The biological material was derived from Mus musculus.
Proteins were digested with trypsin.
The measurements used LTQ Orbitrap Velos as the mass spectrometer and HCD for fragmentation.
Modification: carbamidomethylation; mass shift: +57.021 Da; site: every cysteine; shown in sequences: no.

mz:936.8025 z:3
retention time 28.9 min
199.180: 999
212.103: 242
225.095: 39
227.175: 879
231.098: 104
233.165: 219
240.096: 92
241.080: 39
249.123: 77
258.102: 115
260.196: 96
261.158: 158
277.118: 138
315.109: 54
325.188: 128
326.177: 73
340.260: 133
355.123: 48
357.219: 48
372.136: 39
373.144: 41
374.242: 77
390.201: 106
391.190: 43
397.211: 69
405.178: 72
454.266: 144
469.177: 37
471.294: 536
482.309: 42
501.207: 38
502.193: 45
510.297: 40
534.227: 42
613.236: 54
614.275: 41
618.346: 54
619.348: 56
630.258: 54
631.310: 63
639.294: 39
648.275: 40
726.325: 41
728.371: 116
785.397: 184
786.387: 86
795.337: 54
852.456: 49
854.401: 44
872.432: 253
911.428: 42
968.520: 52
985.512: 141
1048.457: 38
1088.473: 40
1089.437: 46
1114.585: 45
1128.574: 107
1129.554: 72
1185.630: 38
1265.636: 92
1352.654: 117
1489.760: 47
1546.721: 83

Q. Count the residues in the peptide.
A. 24 amino acid residues.

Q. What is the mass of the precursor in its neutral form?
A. 2807.386 Da, the result of (m/z minus 1.00728) times 3.

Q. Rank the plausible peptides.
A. IIIFEQENFQGHSHE[+14.0157]LSGPCPNLK
Assignment confidence: strong, 90%

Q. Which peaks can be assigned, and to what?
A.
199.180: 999 [a2]
212.103: 242 [int PN]
225.095: 39 [unknown]
227.175: 879 [b2]
231.098: 104 [unknown]
233.165: 219 [int IF-28]
240.096: 92 [unknown]
241.080: 39 [unknown]
249.123: 77 [int FE-28]
258.102: 115 [unknown]
260.196: 96 [y2]
261.158: 158 [int IF]
277.118: 138 [int FE]
315.109: 54 [unknown]
325.188: 128 [int PNL]
326.177: 73 [unknown]
340.260: 133 [b3]
355.123: 48 [unknown]
357.219: 48 [y3-17]
372.136: 39 [int CPN]
373.144: 41 [unknown]
374.242: 77 [y3]
390.201: 106 [int IFE]
391.190: 43 [unknown]
397.211: 69 [unknown]
405.178: 72 [int FEQ]
454.266: 144 [y4-17]
469.177: 37 [unknown]
471.294: 536 [y4]
482.309: 42 [unknown]
501.207: 38 [unknown]
502.193: 45 [unknown]
510.297: 40 [unknown]
534.227: 42 [unknown]
613.236: 54 [unknown]
614.275: 41 [unknown]
618.346: 54 [unknown]
619.348: 56 [unknown]
630.258: 54 [unknown]
631.310: 63 [unknown]
639.294: 39 [unknown]
648.275: 40 [unknown]
726.325: 41 [unknown]
728.371: 116 [y6]
785.397: 184 [y7]
786.387: 86 [unknown]
795.337: 54 [unknown]
852.456: 49 [unknown]
854.401: 44 [unknown]
872.432: 253 [y8]
911.428: 42 [y16^2]
968.520: 52 [unknown]
985.512: 141 [y9]
1048.457: 38 [unknown]
1088.473: 40 [unknown]
1089.437: 46 [unknown]
1114.585: 45 [unknown]
1128.574: 107 [y10]
1129.554: 72 [unknown]
1185.630: 38 [unknown]
1265.636: 92 [y11]
1352.654: 117 [y12]
1489.760: 47 [unknown]
1546.721: 83 [y14]